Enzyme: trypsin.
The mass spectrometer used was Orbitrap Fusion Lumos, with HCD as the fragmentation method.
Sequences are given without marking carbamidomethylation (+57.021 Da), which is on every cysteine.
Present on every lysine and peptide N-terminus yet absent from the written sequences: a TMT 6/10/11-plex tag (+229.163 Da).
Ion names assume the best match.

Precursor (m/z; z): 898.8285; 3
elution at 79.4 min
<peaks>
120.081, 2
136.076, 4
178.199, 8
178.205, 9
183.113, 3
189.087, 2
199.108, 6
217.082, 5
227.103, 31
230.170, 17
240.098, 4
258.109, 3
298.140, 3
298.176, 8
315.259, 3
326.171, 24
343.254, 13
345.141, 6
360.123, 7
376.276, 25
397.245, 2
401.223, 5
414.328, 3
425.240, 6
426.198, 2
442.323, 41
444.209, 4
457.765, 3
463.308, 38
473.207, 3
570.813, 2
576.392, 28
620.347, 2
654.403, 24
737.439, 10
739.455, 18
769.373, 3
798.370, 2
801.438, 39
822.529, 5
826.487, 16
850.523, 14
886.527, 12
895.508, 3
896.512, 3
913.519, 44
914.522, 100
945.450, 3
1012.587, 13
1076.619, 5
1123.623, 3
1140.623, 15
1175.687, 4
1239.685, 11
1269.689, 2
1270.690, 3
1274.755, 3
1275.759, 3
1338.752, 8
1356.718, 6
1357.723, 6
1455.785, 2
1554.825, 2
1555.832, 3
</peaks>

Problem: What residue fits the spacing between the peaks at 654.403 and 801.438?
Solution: Delta = 147.035; match: methionine (M) with oxidation (residue mass 147.035).

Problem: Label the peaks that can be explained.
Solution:
mz,ion
376.28,y1
463.31,y2
576.39,y3
739.46,y4
826.49,y5
913.52,y6
1012.59,y7
1269.69,y9
1356.72,y10
1455.79,y11
343.25,b1
442.32,b2
654.40,b4
801.44,b5
914.52,b6
1140.62,b8
1239.69,b9
1338.75,b10
1554.83,b12
895.51,y6-H2O
1123.62,y8-NH3
737.44,b5-CH4SO
850.52,b6-CH4SO
896.51,b6-H2O
1076.62,b8-CH4SO
1175.69,b9-CH4SO
1274.76,b10-CH4SO
315.26,a1
414.33,a2
886.53,a6
189.09,SE-CO internal
199.11,PE-CO internal
217.08,SE internal
227.10,PE internal
240.10,EQ-H2O internal
258.11,EQ internal
326.17,PEV internal
345.14,SEQ internal
360.12,PDM[+15.9949] internal
425.24,PEVV internal
444.21,VSEQ internal
473.21,PDM[+15.9949]I internal
136.08,imm. Y
230.17,tag ion
1270.69,y9 13C
1275.76,b10-CH4SO 13C
1357.72,y10 13C
1555.83,b12 13C

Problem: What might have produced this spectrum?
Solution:
1. LVPDM[+15.9949]IPEVVSEQVSSYLSK | 0.99

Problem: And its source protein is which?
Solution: Cytosolic non-specific dipeptidase (Cndp2, Q9D1A2), residues 344 to 363.

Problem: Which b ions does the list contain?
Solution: b1, b2, b4, b5, b6, b8, b9, b10 and b12.

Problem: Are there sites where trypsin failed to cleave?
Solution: Zero missed sites.

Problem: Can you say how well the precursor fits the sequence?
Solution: The error is +1.2 ppm, given a calculated m/z of 898.8274.